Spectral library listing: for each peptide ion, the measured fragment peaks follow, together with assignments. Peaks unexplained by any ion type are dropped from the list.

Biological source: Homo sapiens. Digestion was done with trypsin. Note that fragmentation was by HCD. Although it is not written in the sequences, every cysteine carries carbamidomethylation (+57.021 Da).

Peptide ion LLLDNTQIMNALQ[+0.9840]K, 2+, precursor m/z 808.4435
129.103 12 y1-H2O
130.087 6 y1-NH3
147.113 18 y1
199.181 100 a2
227.176 79 b2
229.119 5 int LD
246.091 4 int MN
258.146 20 y2-H2O
276.156 14 y2
299.172 6 int NAL
317.129 6 int MNA
343.162 11 int LDN
389.240 12 y3
430.211 5 int IMNA
460.276 16 y4
557.295 4 y5-NH3
574.324 33 y5
705.361 61 y6
781.404 4 b7-NH3
818.447 56 y7
929.485 16 y8-NH3
1047.551 24 y9
1144.576 7 y10-NH3
1161.594 22 y10
1259.587 6 y11-NH3
1276.616 24 y11
1372.675 4 y12-NH3
1389.719 13 y12
Estimated confidence: 99%

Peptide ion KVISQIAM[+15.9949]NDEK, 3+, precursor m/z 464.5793
101.071 12 imm(Q)
101.108 8 a1
102.055 5 imm(E)
129.102 99 y1-H2O
130.086 43 y1-NH3
147.113 100 y1
258.145 14 y2-H2O
276.158 12 y2
329.182 5 int ISQ
341.254 9 b3
391.182 3 y3
410.276 7 b4-H2O
428.288 11 b4
505.226 12 y4
528.350 3 a5
538.335 7 b5-H2O
539.321 9 b5-NH3
556.345 29 b5
588.260 10 y5-CH4SO
652.263 21 y5
659.298 25 y6-CH4SO
669.428 6 b6
723.299 28 y6
772.379 3 y7-CH4SO
836.375 3 y7
Estimated confidence: 99%

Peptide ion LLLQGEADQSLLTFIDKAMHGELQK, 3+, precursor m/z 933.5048
120.081 7 imm(F)
129.102 15 y1-H2O
199.180 100 a2
227.175 94 b2
242.150 33 int LQ
257.161 10 y2-H2O
258.144 6 y2-NH3
275.171 10 y2
299.171 12 int LQG
315.130 16 int QGE
340.260 6 b3
355.234 10 int LLQ
388.255 8 y3
428.214 9 int LQGE
574.319 25 y5
711.380 21 y6
759.397 10 y13^2
842.421 15 y7
913.463 18 y8
915.996 9 y16^2
971.017 10 y17-H2O^2
1029.007 7 y18-NH3^2
1037.542 14 y18^2
1041.555 14 y9
1137.579 10 y20^2
1156.578 25 y10
1166.090 20 y21^2
1221.612 14 y22-NH3^2
1230.129 10 y22^2
1269.655 21 y11
1286.652 13 y23^2
1416.730 25 y12
1517.775 44 y13
1630.873 21 y14
1743.969 13 y15
1830.989 11 y16
Estimated confidence: 90%

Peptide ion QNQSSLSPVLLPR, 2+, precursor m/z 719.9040
175.118 11 y1
226.082 21 b2-NH3
254.162 12 y2-H2O
272.171 73 y2
353.154 14 b3-H2O
354.141 54 b3-NH3
385.254 29 y3
694.464 100 y6
710.901 23 parent-H2O^2
781.486 99 y7
894.577 29 y8
981.608 53 y9
1068.642 70 y10
Estimated confidence: 99%

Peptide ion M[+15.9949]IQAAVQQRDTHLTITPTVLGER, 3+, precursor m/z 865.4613
110.071 11 imm(H)
175.118 11 y1
233.131 56 a2
239.114 17 int TH
261.126 18 b2
325.187 10 b3-CH4SO
352.197 19 int THL
389.185 23 b3
396.222 8 b4-CH4SO
453.247 13 int THLT
460.220 9 b4
531.258 8 b5
566.328 19 b6-CH4SO
630.322 8 b6
698.342 49 b12^2
719.404 17 y13^2
754.884 38 b13^2
771.435 79 y7
778.755 8 y21^3
779.092 13 y21^3+i
796.400 16 b14-H2O^2
796.898 17 b14-NH3^2
805.404 21 b14^2
844.128 55 parent-CH4SO^3
844.462 100 parent-CH4SO^3+i
852.942 16 b15-H2O^2
859.456 23 parent-H2O^3
861.948 10 b15^2
872.481 68 y8
903.473 14 b16-H2O^2
912.476 15 b16^2
974.519 8 y17-NH3^2
983.032 24 y17^2
985.567 43 y9
1032.568 30 y18^2
1068.077 32 y19^2
1086.613 98 y10
1093.567 12 b10-CH4SO
1095.095 9 y20-NH3^2
1103.597 61 y20^2
1157.567 19 b10
1158.578 21 b10+i
1167.633 50 y21^2
1199.700 32 y11
1258.620 12 b11
Estimated confidence: 99%